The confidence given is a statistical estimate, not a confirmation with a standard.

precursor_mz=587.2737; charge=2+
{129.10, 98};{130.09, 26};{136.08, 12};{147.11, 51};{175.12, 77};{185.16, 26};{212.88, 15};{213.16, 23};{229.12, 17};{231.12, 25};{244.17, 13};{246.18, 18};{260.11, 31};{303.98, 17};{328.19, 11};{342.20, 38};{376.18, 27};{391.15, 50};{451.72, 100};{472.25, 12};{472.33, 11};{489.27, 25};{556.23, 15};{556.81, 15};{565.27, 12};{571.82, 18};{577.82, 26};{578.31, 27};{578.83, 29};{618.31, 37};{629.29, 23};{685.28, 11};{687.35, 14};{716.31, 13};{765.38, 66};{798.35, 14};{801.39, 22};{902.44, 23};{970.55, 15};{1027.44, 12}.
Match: C[Pyro-carbamidomethyl]KHFELGGDK
Confidence: moderate, 75%
Lower-ranked matches: other (very weak, 25%)
Explained peaks: y1-H2O = 129.10, y1-NH3 = 130.09, y1 = 147.11, y4 = 376.18, b3-H2O = 391.15, y8++ = 451.72, y5 = 489.27, b4 = 556.23, y6 = 618.31, b5 = 685.28, y7 = 765.38, y8 = 902.44

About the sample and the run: Biological source: Homo sapiens. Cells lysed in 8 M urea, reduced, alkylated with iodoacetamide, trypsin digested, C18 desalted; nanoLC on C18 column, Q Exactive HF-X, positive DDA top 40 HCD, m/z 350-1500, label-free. Sample details: run type: blank. Digested with trypsin. These are HCD spectra.